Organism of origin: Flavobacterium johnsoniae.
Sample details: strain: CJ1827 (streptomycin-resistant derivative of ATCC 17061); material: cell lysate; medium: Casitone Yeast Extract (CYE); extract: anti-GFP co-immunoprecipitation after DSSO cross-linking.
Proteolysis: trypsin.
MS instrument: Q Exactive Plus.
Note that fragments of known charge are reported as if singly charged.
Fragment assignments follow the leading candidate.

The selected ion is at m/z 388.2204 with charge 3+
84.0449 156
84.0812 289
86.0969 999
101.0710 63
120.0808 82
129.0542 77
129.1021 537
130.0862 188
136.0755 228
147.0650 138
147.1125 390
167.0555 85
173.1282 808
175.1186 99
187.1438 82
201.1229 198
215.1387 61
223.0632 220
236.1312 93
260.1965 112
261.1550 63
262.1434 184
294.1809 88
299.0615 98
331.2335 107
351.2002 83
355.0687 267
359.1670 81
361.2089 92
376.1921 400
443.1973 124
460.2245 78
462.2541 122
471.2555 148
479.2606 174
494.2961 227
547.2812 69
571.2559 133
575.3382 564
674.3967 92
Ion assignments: y1 at 147.11; y2 at 260.20; y3 at 331.23; y4 at 494.30; b4 at 471.26; b4^2 at 236.13; y1-H2O at 129.10; y1-NH3 at 130.09; K-NH3 immonium at 84.08; L/I immonium at 86.10; Y immonium at 136.08
Ranked matches: {"LKNDPTYAIK": "99%"}
PTMs: none; Theoretical neutral mass: 1161.6394 Da; Precursor error: -0.0 ppm; Share of listed intensity explained: 41%; Bond coverage: 5 of 9; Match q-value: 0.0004; Protein's organism: Flavobacterium johnsoniae; Neutral mass: 1161.639 Da; Residues the ladder does not order: L1-D4, P5-T6